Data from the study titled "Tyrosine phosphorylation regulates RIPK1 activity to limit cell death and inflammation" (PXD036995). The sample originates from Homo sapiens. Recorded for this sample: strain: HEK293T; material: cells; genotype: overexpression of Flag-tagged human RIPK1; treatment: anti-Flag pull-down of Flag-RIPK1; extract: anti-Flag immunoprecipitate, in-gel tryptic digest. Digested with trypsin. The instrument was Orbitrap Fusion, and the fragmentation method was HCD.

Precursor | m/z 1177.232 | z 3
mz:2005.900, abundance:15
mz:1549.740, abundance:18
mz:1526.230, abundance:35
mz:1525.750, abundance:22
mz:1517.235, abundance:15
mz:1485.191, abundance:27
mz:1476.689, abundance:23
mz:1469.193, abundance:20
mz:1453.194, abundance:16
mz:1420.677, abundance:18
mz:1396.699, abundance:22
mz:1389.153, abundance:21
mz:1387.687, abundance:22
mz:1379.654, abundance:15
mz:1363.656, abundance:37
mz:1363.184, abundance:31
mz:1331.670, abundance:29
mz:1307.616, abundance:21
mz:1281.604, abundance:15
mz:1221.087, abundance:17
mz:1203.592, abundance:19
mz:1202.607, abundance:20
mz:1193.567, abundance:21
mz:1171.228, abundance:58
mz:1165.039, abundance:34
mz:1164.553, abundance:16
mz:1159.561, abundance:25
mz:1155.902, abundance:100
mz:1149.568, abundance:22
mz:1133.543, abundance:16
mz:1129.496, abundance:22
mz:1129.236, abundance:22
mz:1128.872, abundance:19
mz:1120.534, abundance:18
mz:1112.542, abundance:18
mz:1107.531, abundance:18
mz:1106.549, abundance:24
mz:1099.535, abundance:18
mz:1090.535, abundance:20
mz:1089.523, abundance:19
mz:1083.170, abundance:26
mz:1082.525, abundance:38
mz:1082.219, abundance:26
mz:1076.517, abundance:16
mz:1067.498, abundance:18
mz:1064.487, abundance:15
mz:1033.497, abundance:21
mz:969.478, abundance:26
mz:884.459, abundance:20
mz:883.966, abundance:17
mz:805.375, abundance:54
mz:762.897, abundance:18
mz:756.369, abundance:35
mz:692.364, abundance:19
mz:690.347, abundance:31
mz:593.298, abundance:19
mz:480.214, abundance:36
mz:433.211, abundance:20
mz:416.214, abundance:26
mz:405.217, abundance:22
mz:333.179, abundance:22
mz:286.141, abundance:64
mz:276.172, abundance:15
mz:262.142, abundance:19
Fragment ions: none
Peptide matches: unknown
Measured neutral mass: 3528.674 Da